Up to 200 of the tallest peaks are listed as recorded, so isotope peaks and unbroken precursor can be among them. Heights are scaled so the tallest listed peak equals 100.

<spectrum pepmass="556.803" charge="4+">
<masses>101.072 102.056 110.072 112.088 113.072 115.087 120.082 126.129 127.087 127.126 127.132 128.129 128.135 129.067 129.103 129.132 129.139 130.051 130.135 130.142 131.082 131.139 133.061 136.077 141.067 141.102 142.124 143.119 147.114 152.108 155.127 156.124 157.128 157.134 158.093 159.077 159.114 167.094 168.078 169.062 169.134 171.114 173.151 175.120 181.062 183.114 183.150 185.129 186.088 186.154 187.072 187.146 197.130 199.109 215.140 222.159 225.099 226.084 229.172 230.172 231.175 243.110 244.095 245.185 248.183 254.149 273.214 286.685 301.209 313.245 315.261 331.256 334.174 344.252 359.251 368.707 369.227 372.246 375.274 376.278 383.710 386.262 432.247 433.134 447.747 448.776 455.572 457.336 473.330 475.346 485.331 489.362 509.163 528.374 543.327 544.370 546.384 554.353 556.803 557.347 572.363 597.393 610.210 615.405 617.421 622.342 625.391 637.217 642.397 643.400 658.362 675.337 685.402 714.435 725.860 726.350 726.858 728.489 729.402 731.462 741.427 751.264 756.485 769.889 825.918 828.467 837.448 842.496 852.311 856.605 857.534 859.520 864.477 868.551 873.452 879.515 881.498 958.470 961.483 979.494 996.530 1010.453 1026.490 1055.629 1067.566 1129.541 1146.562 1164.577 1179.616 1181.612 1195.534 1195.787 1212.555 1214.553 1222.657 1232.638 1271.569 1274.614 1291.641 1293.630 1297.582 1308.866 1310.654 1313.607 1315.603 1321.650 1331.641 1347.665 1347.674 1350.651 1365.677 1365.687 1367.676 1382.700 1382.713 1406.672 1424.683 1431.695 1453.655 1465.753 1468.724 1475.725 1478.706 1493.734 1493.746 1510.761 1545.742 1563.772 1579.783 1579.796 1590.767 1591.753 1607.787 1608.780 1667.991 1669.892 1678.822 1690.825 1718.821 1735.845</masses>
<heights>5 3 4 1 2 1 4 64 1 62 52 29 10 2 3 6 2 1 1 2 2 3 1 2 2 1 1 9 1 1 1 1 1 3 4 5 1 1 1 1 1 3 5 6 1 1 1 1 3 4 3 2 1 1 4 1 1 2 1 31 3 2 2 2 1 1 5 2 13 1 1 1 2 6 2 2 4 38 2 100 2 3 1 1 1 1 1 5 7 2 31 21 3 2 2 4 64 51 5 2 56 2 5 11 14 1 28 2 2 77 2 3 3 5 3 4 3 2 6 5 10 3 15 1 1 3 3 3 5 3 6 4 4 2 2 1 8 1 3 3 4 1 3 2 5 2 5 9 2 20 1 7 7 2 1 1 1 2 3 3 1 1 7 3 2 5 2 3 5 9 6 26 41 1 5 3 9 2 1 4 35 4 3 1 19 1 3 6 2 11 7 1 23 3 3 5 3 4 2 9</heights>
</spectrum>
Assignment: (tmt)-AAISALTGENADQNAGIK(tmt) with a sodium ion in place of a proton (+21.982 Da) (unlocalised)
Assignment confidence: 90%
Protein: Chaperonin GroEL (groEL, Q0KDR7) | Position in protein: 424-441 | Observed mass: 2223.183 Da
Fragment assignments: 376.278 [y1] | 489.362 [y2] | 245.185 [y2^2] | 546.384 [y3] | 617.421 [y4] | 731.462 [y5] | 859.520 [y6] | 996.530 [y7] | 1067.566 [y8] | 1181.612 [y9] | 1310.654 [y10] | 1367.676 [y11] | 1468.724 [y12] | 301.209 [b1] | 372.246 [b2] | 485.331 [b3] | 572.363 [b4] | 643.400 [b5] | 756.485 [b6] | 857.534 [b7] | 1365.687 [b12] | 1493.746 [b13] | 1607.787 [b14] | 1678.822 [b15] | 1735.845 [b16] | 359.251 [y1-NH3] | 528.374 [y3-H2O] | 714.435 [y5-NH3] | 842.496 [y6-NH3] | 1164.577 [y9-NH3] | 1293.630 [y10-NH3] | 1350.651 [y11-NH3] | 675.337 [y11-H2O^2] | 725.860 [y12-H2O^2] | 726.350 [y12-NH3^2] | 554.353 [b4-H2O] | 625.391 [b5-H2O] | 1347.674 [b12-H2O] | 1475.725 [b13-H2O] | 1590.767 [b14-NH3] | 1718.821 [b16-NH3] | 273.214 [a1] | 344.252 [a2] | 457.336 [a3] | 544.370 [a4] | 615.405 [a5] | 728.489 [a6] | 1465.753 [a13] | 1579.796 [a14] | 556.803 [precursor^4] | 129.067 [internal-AG] | 131.082 [internal-SA-CO] | 141.067 [internal-SA-H2O] | 143.119 [internal-GI-CO] | 157.134 [internal-AI-CO] | 158.093 [internal-NA-CO] | 159.077 [internal-SA] | 169.062 [internal-GE-H2O] | 171.114 [internal-GI] | 185.129 [internal-AI] | 186.088 [internal-NA] | 187.072 [internal-GE] | 187.146 [internal-LT-CO] | 197.130 [internal-LT-H2O] | 215.140 [internal-LT] | 226.084 [internal-EN-H2O] | 243.110 [internal-QN] | 244.095 [internal-EN] | 101.072 [Q immonium] | 102.056 [E immonium] | 230.172 [intact tag] | 126.129 [reporter ion] | 127.126 [reporter ion] | 127.132 [reporter ion] | 128.129 [reporter ion] | 128.135 [reporter ion] | 129.132 [reporter ion] | 129.139 [reporter ion] | 130.135 [reporter ion] | 130.142 [reporter ion] | 131.139 [reporter ion] | 231.175 [intact tag isotope] | 726.858 [y12-NH3^2 isotope] | 1608.780 [b14 isotope]

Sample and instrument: organism=Cupriavidus necator H16. The sample: strain: H16; material: cells. Protease for the digest: trypsin. Measured on Q Exactive. Processing: isotope clusters collapsed and converted to charge 1; other peaks left as measured.